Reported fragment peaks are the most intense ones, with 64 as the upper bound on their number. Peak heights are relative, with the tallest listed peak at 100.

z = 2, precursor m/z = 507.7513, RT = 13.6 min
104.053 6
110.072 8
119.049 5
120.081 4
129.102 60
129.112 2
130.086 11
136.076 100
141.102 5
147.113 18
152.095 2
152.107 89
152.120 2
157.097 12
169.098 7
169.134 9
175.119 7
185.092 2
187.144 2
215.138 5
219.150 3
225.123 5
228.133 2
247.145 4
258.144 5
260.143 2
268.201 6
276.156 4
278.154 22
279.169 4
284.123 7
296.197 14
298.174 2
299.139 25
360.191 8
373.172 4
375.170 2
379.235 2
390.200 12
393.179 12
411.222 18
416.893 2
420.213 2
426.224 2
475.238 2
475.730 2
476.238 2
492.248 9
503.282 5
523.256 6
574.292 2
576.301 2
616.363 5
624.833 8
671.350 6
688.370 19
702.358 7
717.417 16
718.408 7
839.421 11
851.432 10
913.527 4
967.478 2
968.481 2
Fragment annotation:
136.076	imm(Y)
129.102	y1-H2O
299.139	a2
278.154	y2
688.370	y5
147.113	y1
411.222	int K(+68.03)VD
393.179	y3
130.086	y1-NH3
851.432	y6
492.248	y4
104.053	imm(M)
523.256	b3
671.350	y5-NH3
260.143	y2-H2O
574.292	int YK(+68.03)VD
426.224	y6++
375.170	y3-H2O
Putative peptide: YYK(+68.03)VDMK
Confidence: 99%
Precursor error: -1.1 ppm
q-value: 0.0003
Neutral mass: 1013.488 Da
Residues whose order the peaks leave open: none

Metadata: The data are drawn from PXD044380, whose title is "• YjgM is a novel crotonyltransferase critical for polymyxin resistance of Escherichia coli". Species: Escherichia coli. Recorded for this sample: material: whole-cell protein; genotype: wild type; extract: crotonyl-lysine peptide enrichment. Proteins were digested with trypsin. The peptide ions were fragmented by HCD; the mass spectrometer was Q Exactive.